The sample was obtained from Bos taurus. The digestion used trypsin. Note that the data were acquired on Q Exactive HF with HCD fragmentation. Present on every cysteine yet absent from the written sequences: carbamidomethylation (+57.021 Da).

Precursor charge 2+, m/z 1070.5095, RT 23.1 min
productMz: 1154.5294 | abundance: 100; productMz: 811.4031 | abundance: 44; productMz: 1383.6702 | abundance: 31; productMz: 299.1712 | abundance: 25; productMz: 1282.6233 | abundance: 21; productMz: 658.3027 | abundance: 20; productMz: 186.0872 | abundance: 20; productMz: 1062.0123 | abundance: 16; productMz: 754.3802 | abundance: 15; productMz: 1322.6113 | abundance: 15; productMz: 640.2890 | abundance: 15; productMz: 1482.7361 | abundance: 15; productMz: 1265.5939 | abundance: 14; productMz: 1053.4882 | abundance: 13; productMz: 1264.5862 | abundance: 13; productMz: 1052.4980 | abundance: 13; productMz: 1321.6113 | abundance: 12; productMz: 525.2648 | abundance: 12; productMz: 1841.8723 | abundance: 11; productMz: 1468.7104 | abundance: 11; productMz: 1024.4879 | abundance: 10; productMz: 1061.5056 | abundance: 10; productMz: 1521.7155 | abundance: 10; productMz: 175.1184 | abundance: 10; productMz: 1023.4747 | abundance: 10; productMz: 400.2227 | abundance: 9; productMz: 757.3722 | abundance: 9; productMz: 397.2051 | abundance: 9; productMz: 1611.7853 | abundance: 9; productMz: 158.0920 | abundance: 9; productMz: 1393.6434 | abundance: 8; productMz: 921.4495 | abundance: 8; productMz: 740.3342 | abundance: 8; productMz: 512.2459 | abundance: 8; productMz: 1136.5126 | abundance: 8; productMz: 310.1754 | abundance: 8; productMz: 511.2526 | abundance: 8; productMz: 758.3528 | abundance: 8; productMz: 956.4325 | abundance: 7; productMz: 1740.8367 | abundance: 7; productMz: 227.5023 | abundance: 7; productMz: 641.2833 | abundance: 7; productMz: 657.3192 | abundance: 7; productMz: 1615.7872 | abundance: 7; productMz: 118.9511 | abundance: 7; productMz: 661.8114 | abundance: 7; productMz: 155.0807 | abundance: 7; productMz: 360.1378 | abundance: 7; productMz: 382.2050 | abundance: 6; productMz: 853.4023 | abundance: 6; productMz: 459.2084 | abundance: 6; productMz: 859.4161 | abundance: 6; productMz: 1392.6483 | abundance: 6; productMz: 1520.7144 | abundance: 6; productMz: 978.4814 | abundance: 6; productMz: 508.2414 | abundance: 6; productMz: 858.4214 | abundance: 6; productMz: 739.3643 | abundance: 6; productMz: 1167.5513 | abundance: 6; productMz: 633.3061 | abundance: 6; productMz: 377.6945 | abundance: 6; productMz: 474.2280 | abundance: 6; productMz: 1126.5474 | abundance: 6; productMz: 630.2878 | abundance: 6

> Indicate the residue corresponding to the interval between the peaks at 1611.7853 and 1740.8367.
The peaks are 129.0514 apart, matching glutamate (E) with residue mass 129.0426.

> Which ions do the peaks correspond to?
* 310.1754 = y2
* 397.2051 = y3
* 525.2648 = y4
* 640.2890 = y5
* 956.4325 = y9
* 1154.5294 = y11
* 1282.6233 = y12
* 1383.6702 = y13
* 1482.7361 = y14
* 1611.7853 = y15
* 1740.8367 = y16
* 1841.8723 = y17
* 921.4495 = y17^2+
* 186.0872 = b2
* 299.1712 = b3
* 400.2227 = b4
* 658.3027 = b6
* 757.3722 = b7
* 858.4214 = b8
* 1615.7872 = b16
* 508.2414 = y4-NH3
* 1136.5126 = y11-H2O
* 1265.5939 = y12-NH3
* 633.3061 = y12-NH3^2+
* 382.2050 = b4-H2O
* 511.2526 = b5-H2O
* 641.2833 = b6-NH3
* 739.3643 = b7-H2O
* 158.0920 = a2
* 1061.5056 = precursor-H2O^2+
* 1062.0123 = precursor-NH3^2+
* 360.1378 = int(TEE)
* 459.2084 = int(TEEV)

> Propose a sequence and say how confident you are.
{"NALTEEVTKPTGSTADQSYK": "90%"}

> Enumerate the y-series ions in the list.
y2, y3, y4, y5, y9, y11, y12, y13, y14, y15, y16 and y17.

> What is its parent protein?
Dehydrogenase/reductase 7 (DHRS7, A0AAA9SJP4), residues 244 to 263.

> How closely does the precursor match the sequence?
We calculate m/z 1070.5239, so the error is -13.4 ppm.

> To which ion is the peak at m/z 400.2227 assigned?
The m/z 400.2227 peak is b4, meaning the first 4 residues (NALT), charge 1+.